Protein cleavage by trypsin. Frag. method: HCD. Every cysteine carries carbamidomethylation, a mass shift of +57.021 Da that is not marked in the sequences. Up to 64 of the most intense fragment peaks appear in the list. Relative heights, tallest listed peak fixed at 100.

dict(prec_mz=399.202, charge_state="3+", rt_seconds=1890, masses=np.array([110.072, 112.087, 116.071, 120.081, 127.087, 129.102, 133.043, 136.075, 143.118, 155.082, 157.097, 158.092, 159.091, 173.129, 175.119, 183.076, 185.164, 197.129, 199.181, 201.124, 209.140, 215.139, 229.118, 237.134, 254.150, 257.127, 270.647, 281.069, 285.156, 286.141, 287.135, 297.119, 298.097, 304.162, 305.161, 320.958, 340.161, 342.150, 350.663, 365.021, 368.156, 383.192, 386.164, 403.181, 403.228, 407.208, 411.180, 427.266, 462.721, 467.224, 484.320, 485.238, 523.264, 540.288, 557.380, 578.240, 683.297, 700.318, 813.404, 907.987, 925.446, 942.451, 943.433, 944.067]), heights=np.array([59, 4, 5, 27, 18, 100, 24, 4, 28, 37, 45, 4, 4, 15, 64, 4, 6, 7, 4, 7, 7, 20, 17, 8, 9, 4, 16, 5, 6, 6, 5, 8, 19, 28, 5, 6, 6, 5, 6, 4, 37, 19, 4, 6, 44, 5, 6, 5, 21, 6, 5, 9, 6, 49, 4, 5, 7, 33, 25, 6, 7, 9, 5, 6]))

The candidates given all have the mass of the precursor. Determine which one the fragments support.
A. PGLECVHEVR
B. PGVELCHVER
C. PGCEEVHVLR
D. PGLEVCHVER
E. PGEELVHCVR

B, PGVELCHVER. b and y ions matched to peaks: 5 for A, 13 for B, 2 for C, 8 for D and 3 for E.

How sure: 99%
Ion assignments: 110.072 imm(H) | 112.087 imm(R-NH3) | 127.087 a2 | 129.102 internal GV-CO | 133.043 imm(C(cam)) | 155.082 b2 | 157.097 internal GV | 158.092 y1-NH3 | 175.119 y1 | 201.124 internal VE-CO | 209.140 internal HV-CO | 229.118 internal VE | 237.134 internal HV | 254.150 b3 | 270.647 y4 2+ | 286.141 internal GVE | 287.135 y2-NH3 | 298.097 internal CH | 304.162 y2 | 342.150 y5-NH3 2+ | 350.663 y5 2+ | 383.192 b4 | 403.228 y3 | 407.208 y6 2+ | 411.180 internal LCH | 462.721 y7-H2O 2+ | 523.264 y4-NH3 | 540.288 y4 | 683.297 y5-NH3 | 700.318 y5 | 813.404 y6 | 942.451 y7